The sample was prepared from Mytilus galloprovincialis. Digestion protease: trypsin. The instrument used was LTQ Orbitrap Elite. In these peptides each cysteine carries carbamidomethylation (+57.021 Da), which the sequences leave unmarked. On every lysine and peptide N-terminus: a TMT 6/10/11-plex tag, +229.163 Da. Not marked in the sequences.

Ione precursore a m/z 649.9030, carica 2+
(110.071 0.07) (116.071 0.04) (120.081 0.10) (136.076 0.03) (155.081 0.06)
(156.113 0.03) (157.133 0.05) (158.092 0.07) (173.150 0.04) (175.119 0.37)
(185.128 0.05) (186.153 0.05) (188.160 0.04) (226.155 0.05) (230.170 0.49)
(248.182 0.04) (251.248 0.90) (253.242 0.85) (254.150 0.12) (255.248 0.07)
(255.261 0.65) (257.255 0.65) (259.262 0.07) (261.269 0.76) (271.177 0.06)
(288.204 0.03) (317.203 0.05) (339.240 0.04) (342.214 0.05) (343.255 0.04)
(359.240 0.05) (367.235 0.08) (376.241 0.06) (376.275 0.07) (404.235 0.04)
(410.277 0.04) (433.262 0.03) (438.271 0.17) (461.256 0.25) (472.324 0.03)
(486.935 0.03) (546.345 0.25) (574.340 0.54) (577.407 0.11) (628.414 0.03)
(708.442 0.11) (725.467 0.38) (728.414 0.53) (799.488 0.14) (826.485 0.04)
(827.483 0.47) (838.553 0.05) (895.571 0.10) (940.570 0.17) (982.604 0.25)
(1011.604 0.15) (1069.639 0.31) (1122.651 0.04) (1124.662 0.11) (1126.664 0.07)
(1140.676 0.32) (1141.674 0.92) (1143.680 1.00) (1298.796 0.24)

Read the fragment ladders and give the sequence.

A neutral mass of 1297.791 Da follows from the precursor at m/z 649.9030 with charge 2+.

y series (read from the C-terminus; start 19.018, water plus a proton):
y1 175.119: +156.101 = R
y2 288.204: +113.085 = L/I
y3 359.240: +71.036 = A
y4 472.324: +113.084 = L/I
y ion 628.414: +156.090 = perhaps R, or G + V (order unknown)
y ion 725.467: +97.053 = P
y ion 838.553: +113.086 = L/I
y ion 895.571: +57.018 = G
y ion 982.604: +87.033 = S
Remaining mass between the last y ion and MH+: 316.19 = S with the terminal +229.16

The b-ion series, read from the N-terminus, with a start of 1.007 (one proton):
b1 317.203: +316.196 = S with the terminal +229.16
b2 404.235: +87.032 = S
b3 461.256: +57.021 = G
b4 574.340: +113.084 = L/I
b6 728.414: +154.074 = perhaps G + P (order unknown)
b7 827.483: +99.069 = V
b8 940.570: +113.087 = L/I
b9 1011.604: +71.034 = A
Last b ion to whole peptide (MH+, less water): 269.18 = perhaps L/I + R (order unknown)

b 728.414 plus y 628.414 differs from the neutral mass plus two protons by 57.02 = G

The matched peptide reads SSGLPGVLAIR and has a calculated mass of 1297.792 Da. The mass differences alone cannot distinguish L from I.

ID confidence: 99%
Peak annotations: 574.340 -> b4 | 728.414 -> b6 | 230.170 -> tag ion | 827.483 -> b7 | 725.467 -> y7 | 175.119 -> y1 | 461.256 -> b3 | 982.604 -> y10 | 546.345 -> a4 | 1298.796 -> precursor | 438.271 -> internal PGVLA | 940.570 -> b8 | 1011.604 -> b9 | 799.488 -> a7 | 254.150 -> internal PGV | 708.442 -> y7-17 | 895.571 -> y9 | 367.235 -> internal LPGV | 158.092 -> y1-17 | 271.177 -> y2-17 | 376.241 -> a2 | 342.214 -> y3-17 | 359.240 -> y3 | 838.553 -> y8 | 317.203 -> b1 | 404.235 -> b2 | 433.262 -> a3 | 472.324 -> y4 | 288.204 -> y2 | 628.414 -> y6